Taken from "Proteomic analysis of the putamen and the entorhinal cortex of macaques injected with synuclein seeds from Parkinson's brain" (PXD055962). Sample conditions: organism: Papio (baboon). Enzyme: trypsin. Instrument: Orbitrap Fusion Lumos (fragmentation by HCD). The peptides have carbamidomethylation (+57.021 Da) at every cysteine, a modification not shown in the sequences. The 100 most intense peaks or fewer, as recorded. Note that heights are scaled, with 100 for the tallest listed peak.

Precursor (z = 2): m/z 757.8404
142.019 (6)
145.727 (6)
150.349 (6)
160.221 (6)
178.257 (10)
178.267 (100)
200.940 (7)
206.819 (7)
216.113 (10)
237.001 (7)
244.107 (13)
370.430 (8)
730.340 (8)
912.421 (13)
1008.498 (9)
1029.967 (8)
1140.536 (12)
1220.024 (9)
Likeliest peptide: GWMDIMYAAVDSR
Chance of being right: 0.90
Close rivals: nothing close
Elemental formula: C66H99N17O20S2
Monoisotopic mass: 1513.6694 Da
Mass error: -2.1 ppm
Bond coverage: 3 of 12
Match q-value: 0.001
Precursor neutral mass: 1513.666 Da
Ions assigned:
912.421  y8+
244.107  b2+
1140.536  y10+
216.113  a2+
1008.498  y9-NH3+